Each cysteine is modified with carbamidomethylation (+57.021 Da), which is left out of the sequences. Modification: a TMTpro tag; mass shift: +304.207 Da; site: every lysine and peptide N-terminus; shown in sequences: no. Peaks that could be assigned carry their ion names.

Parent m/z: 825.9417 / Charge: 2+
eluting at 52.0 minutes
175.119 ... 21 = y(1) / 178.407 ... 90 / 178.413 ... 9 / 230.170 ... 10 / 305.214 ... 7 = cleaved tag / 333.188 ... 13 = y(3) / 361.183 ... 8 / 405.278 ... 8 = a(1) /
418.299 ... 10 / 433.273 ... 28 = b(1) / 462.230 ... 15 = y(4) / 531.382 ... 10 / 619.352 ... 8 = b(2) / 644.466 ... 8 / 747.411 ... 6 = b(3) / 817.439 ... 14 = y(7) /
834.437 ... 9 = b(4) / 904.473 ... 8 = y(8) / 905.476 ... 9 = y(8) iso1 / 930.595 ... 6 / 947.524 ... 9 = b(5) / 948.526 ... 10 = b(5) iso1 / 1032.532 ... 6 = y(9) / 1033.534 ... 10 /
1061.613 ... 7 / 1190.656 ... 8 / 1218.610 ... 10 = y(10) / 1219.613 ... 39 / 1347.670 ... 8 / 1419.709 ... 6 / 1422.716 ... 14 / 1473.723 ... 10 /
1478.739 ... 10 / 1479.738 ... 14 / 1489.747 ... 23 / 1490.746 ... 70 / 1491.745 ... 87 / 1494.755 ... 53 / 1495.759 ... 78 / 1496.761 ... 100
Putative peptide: QWQSLIEESAR, near certain, 99%
Molecular formula: C66[13C]7H116N18[15N]2O23; Theoretical neutral mass: 1649.8698 Da; Precursor mass error: -0.6 ppm; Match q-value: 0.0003; Organism: Homo sapiens; Order not shown by the fragments: I6-E7, S9-A10

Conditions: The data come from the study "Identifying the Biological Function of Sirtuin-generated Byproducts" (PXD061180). The sample was taken from Homo sapiens. Recorded for this sample: strain: HCT116; material: cell lysate; extract: soluble fraction after 48-58 °C heat gradient; multiplexed treatments: water control, O-acetyl-ADP-ribose, ADP-ribose, nicotinamide, NAD, AMP (1 mM each). Digested with trypsin. Instrument = Orbitrap Fusion Lumos; fragmentation = HCD.